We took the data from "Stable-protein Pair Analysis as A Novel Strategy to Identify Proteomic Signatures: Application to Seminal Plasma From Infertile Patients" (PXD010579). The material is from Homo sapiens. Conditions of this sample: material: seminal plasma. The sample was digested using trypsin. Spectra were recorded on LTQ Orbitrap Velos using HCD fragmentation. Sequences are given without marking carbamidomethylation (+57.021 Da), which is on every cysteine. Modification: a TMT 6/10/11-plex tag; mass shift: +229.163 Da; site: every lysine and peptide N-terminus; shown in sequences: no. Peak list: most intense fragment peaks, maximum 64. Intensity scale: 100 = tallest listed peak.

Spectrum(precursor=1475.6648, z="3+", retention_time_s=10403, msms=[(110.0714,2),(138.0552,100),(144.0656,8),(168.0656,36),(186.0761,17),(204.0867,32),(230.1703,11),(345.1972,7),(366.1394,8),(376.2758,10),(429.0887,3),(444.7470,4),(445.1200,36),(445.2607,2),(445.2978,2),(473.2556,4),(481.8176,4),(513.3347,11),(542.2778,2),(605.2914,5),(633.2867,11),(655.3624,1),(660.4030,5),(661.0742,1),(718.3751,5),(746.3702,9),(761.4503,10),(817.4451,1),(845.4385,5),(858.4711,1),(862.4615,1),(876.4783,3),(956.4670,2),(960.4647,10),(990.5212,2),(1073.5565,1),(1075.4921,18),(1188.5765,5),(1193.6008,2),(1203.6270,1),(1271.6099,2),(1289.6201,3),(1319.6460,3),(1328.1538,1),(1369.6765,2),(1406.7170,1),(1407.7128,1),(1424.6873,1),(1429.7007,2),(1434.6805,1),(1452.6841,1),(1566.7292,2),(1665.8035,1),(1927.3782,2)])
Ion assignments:
376.2758: y1 +K
513.3347: y2 +H
660.4030: y3 +F
761.4503: y4 +T
876.4783: y5 +D
990.5212: y6 +N
1203.6270: y8 +NV
345.1972: b1 +D
473.2556: b2 +Q
633.2867: b3 +C
746.3702: b4 +I
845.4385: b5 +V
960.4647: b6 +D
1075.4921: b7 +D
1188.5765: b8 +I
1289.6201: b9 +T
1452.6841: b10 +Y
1566.7292: b11 +N
1665.8035: b12 +V
858.4711: y5-H2O
1271.6099: b9-H2O
1434.6805: b10-H2O
445.2607: a2
605.2914: a3
718.3751: a4
817.4451: a5
1424.6873: a10
138.0552: HexNAc fragment oxonium
144.0656: HexNAc fragment oxonium
168.0656: HexNAc-2H2O oxonium
186.0761: HexNAc-H2O oxonium
204.0867: HexNAc oxonium
366.1394: HexHexNAc oxonium
1328.1538: Y0(2+)
1429.7007: Y1(2+)
110.0714: imm(H)
230.1703: whole tag
Best candidate: DQCIVDDITYNVNDTFHK with an N-glycan of about 1769 Da, composition not settled, taking the precursor as the M+1 isotope peak (prob. 90%)
Measured neutral mass: 4423.973 Da